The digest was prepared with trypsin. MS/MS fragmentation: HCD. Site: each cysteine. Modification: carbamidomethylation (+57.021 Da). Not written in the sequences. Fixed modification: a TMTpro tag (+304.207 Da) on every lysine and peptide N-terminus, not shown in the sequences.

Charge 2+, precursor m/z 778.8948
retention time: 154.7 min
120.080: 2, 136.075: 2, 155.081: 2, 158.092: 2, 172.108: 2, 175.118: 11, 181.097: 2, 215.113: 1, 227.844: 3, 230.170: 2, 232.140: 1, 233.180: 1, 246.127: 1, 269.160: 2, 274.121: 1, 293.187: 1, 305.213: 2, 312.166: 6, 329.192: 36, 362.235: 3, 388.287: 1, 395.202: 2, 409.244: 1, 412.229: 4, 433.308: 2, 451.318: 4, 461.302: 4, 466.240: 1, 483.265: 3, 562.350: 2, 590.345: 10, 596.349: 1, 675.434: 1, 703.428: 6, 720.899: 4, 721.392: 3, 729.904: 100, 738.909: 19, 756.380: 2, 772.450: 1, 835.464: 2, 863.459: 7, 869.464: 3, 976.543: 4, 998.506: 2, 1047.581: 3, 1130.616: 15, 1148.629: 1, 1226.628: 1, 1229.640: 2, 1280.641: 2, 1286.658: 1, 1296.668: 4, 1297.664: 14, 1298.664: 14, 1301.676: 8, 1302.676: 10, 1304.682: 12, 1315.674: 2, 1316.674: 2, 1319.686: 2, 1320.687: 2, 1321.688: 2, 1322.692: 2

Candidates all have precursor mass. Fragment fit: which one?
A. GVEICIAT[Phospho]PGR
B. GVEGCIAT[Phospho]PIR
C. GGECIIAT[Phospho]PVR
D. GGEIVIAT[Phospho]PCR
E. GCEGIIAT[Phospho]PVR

Option A.

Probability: 0.99
Peak annotations:
ion	m/z
parent-H3PO4++	729.90
y(3)	329.19
b(8)-H3PO4	1130.62
y(1)	175.12
b(3)	590.35
b(5)	863.46
b(4)	703.43
y(3)-NH3	312.17
b(6)	976.54
b(2)	461.30
y(4)-H3PO4	412.23
b(1)	362.24
y(8)-H3PO4	869.46
b(7)	1047.58
y(5)-H3PO4	483.27
y(9)-H3PO4	998.51
y(1)-NH3	158.09
tag ion	305.21
a(2)	433.31
PG internal	155.08
a(5)	835.46
y(7)-H3PO4	756.38
a(3)	562.35
IC-CO internal	246.13
y(2)-NH3	215.11
y(6)-H3PO4	596.35
y(2)	232.14
a(4)	675.43
IC internal	274.12